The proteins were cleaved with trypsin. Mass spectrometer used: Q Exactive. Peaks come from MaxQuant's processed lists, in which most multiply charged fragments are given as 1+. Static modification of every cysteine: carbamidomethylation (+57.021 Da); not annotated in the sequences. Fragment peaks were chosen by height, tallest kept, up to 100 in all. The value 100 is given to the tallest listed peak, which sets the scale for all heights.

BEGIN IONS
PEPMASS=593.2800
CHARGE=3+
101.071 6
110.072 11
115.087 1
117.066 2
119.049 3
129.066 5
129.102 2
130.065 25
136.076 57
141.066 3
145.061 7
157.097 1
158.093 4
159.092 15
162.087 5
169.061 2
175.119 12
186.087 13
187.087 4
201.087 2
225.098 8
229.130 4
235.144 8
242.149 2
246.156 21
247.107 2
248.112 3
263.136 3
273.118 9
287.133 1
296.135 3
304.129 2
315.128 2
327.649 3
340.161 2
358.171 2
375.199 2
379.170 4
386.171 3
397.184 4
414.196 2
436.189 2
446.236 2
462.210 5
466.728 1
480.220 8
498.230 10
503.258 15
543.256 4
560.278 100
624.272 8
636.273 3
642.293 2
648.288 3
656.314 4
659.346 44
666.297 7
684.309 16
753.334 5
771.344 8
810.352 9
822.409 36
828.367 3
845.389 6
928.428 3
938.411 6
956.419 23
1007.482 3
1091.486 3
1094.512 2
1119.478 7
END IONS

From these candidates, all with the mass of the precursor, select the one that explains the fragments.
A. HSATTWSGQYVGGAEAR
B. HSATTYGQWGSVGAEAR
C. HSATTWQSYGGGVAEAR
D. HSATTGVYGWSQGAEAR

A, that is, HSATTWSGQYVGGAEAR.

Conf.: 0.99
Ions assigned: 101.071 Imm-Q | 110.072 Imm-H | 117.066 int(SG-CO) | 129.066 int(GA) | 129.102 int(VG-CO) | 136.076 Imm-Y | 145.061 int(SG) | 157.097 int(VG) | 158.093 y(1)-NH3 | 159.092 Imm-W | 175.119 y(1) | 186.087 int(GQ) | 201.087 int(AE) | 225.098 b(2) | 229.130 y(2)-NH3 | 235.144 int(YV-CO) | 246.156 y(2) | 263.136 int(YV) | 273.118 int(SGQ) | 296.135 b(3) | 315.128 int(GGAE) | 358.171 y(3)-NH3 | 375.199 y(3) | 379.170 b(4)-H2O | 386.171 b(7)^2 | 397.184 b(4) | 446.236 y(4) | 466.728 y(9)-H2O^2 | 480.220 b(5)-H2O | 498.230 b(5) | 503.258 y(5) | 543.256 y(6)-NH3 | 560.278 y(6) | 656.314 a(6) | 659.346 y(7) | 666.297 b(6)-H2O | 684.309 b(6) | 753.334 b(7)-H2O | 771.344 b(7) | 810.352 b(8)-H2O | 822.409 y(8) | 828.367 b(8) | 928.428 a(9) | 938.411 b(9)-H2O | 956.419 b(9) | 1007.482 y(10) | 1091.486 a(10) | 1094.512 y(11) | 1119.478 b(10)